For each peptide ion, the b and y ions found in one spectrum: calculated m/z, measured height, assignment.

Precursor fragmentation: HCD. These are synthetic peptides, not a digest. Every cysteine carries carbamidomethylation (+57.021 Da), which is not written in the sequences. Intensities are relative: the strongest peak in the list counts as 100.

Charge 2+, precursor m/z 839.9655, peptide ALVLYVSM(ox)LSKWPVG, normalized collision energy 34
175.108 7 y2
185.128 50 b2
272.160 100 y3
284.197 69 b3
397.281 24 b4
458.240 23 y4
560.344 20 b5
586.335 8 y5
659.413 12 b6
673.367 4 y6
893.480 9 b8
1006.564 9 b9
1020.518 6 y9
1093.596 4 b10
1221.691 6 b11
1407.771 11 b12

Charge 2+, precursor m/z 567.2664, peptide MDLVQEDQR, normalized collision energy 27
175.119 3 y1
247.075 46 b2
303.178 25 y2
338.156 3 y5^2
360.159 59 b3
387.691 4 y6^2
418.204 8 y3
444.233 5 y7^2
459.227 9 b4
547.247 25 y4
587.286 2 b5
675.306 100 y5
774.374 47 y6
887.458 23 y7
1002.485 19 y8

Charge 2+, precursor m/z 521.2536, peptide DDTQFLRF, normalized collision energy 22
166.086 21 y1
231.061 36 b2
322.187 50 y2
332.109 24 b3
355.703 6 y5^2
406.227 54 y6^2
435.271 41 y3
438.714 20 b7^2
460.167 14 b4
463.740 2 y7^2
582.340 100 y4
607.236 16 b5
710.398 48 y5
720.320 8 b6
811.446 30 y6
876.421 19 b7

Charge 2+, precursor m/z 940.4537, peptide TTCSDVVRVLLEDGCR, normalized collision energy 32
175.119 25 y1
392.171 100 y3
507.198 12 y4
658.361 44 y11^2
749.325 6 y6
862.409 6 y7
919.430 12 b8
961.477 6 y8
1373.709 12 b12
1488.736 44 b13

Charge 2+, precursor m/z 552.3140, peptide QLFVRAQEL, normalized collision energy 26
132.102 21 y1
242.150 24 b2
261.145 7 y2
389.218 10 b3
431.743 7 y7^2
486.767 10 b8^2
616.341 34 y5
715.410 38 y6
843.484 7 b7
862.478 100 y7
975.562 7 y8